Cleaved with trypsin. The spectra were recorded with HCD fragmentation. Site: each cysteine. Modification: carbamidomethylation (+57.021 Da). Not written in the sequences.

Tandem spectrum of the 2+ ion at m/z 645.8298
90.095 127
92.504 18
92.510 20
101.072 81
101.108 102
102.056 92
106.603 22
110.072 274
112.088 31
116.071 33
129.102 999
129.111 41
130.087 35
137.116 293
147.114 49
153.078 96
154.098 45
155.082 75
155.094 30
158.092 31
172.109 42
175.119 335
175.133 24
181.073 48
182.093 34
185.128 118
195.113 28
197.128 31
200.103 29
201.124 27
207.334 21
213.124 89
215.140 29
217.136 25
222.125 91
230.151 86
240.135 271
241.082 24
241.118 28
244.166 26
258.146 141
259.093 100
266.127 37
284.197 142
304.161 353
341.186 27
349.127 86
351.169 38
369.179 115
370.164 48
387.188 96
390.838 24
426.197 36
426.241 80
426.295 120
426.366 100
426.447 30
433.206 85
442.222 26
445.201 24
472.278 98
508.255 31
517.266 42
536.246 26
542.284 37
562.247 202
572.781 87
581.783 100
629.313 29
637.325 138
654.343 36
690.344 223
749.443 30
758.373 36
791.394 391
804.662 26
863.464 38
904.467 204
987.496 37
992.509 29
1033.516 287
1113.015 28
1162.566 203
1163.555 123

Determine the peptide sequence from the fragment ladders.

Precursor neutral mass is 1289.645 Da (m/z 645.8298, charge state 2+).

y series (read from the C-terminus; start 19.018, water plus a proton):
y1 175.119: +156.101 = R
y2 304.161: +129.042 = E
y3 433.206: +129.045 = E
y4 562.247: +129.041 = E
y5 690.344: +128.097 = K
y6 791.394: +101.050 = T
y7 904.467: +113.073 = L/I
y8 1033.516: +129.049 = E
y9 1162.566: +129.050 = E
Taking the last y ion from MH+ leaves 128.09 = K

b ions, from the N-terminus, starting at a proton (1.007):
b2 258.146: +257.139 = maybe E + K, or R + T; order not shown
b3 387.188: +129.042 = E
b? 987.496: +600.308 = a stretch of undetermined residues
Whole peptide (MH+, less water) minus the last b ion: 285.15 = maybe E + R, or V + W; order not shown

The spectrum is assigned to KEEITKEEER, calculated mass 1289.646 Da. The mass differences alone cannot distinguish L from I.

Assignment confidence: 99%
Peaks accounted for:
mz,ion
175.12,y1
304.16,y2
433.21,y3
562.25,y4
690.34,y5
791.39,y6
904.47,y7
1033.52,y8
517.27,y8++
1162.57,y9
581.78,y9++
258.15,b2
387.19,b3
987.50,b8
158.09,y1-NH3
508.26,y8-H2O++
572.78,y9-H2O++
240.14,b2-H2O
241.12,b2-NH3
369.18,b3-H2O
370.16,b3-NH3
101.11,a1
230.15,a2
637.33,precursor-NH3++
197.13,int(IT-H2O)
215.14,int(IT)
241.08,int(EE-H2O)
259.09,int(EE)
472.28,int(EITK)
102.06,imm. E
112.09,imm. R-NH3